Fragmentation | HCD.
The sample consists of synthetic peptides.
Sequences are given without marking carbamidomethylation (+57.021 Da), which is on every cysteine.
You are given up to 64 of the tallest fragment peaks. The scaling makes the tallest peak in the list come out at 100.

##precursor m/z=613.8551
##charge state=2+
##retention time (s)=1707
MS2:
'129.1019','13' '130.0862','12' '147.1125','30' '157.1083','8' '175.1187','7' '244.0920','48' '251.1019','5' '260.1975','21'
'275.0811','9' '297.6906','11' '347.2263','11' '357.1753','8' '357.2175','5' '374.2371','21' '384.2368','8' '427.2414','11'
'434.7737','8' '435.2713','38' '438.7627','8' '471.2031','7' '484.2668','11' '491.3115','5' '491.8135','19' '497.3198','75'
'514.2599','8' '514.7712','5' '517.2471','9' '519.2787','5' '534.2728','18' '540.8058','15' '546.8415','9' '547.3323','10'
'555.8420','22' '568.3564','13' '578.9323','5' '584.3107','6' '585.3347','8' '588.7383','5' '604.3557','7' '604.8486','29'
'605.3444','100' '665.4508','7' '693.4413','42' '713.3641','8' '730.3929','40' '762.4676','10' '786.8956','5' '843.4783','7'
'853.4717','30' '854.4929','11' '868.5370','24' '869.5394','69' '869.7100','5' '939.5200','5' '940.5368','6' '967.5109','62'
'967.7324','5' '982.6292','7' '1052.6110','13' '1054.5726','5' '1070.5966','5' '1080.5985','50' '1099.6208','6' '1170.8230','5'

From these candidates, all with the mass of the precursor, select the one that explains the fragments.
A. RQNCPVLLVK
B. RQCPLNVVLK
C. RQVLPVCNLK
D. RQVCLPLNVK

Best fit: C
Matched b and y ion counts: 4 for A, 7 for B, 18 for C and 6 for D.

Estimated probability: 99%
Peak annotations: y1-H2O = 129.1019 | y1-NH3 = 130.0862 | y1 = 147.1125 | y2 = 260.1975 | int(CN) = 275.0811 | b5++ = 297.6906 | b6++ = 347.2263 | y3-NH3 = 357.2175 | y3 = 374.2371 | b3 = 384.2368 | b7++ = 427.2414 | int(PVCN) = 471.2031 | b8++ = 484.2668 | b4 = 497.3198 | y4-NH3 = 517.2471 | y4 = 534.2728 | b9++ = 540.8058 | parent-H2O++ = 604.8486 | parent-NH3++ = 605.3444 | a6 = 665.4508 | b6 = 693.4413 | y6-NH3 = 713.3641 | y6 = 730.3929 | y7 = 843.4783 | b7 = 853.4717 | a8 = 939.5200 | b8 = 967.5109 | a9 = 1052.6110 | y9 = 1070.5966 | b9 = 1080.5985